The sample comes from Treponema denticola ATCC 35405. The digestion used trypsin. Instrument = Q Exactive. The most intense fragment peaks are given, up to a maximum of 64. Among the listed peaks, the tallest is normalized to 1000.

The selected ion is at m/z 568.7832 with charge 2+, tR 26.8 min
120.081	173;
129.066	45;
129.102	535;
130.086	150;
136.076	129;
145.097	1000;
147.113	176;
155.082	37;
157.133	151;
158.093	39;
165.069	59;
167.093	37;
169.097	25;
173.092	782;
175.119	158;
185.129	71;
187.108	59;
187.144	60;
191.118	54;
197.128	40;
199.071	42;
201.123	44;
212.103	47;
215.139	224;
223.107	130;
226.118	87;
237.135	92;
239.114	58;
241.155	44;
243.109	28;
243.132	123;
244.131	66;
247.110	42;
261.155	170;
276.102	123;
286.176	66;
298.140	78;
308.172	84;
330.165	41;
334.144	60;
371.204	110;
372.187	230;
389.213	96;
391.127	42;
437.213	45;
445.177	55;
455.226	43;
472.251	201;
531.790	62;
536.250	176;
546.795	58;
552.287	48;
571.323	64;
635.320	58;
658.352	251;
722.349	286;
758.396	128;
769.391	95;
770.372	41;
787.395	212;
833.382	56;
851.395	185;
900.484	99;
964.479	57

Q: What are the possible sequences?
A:
1) TAIESVM(+15.99)QNK, firm, 99%

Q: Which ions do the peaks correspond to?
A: 129.102 -> y1-H2O; 130.086 -> y1-NH3; 145.097 -> a2; 147.113 -> y1; 155.082 -> b2-H2O; 157.133 -> internal AI-CO; 169.097 -> internal SV-H2O; 173.092 -> b2; 185.129 -> internal AI; 187.108 -> internal SV; 243.109 -> internal QN; 244.131 -> y2-NH3; 247.110 -> internal VM(+15.99); 261.155 -> y2; 276.102 -> internal M(+15.99)Q; 286.176 -> b3; 330.165 -> internal IES; 334.144 -> internal SVM(+15.99); 371.204 -> y3-H2O; 372.187 -> y3-NH3; 389.213 -> y3; 472.251 -> y4-CH4SO; 536.250 -> y4; 571.323 -> y5-CH4SO; 635.320 -> y5; 658.352 -> y6-CH4SO; 722.349 -> y6; 787.395 -> y7-CH4SO; 833.382 -> y7-H2O; 851.395 -> y7; 900.484 -> y8-CH4SO; 964.479 -> y8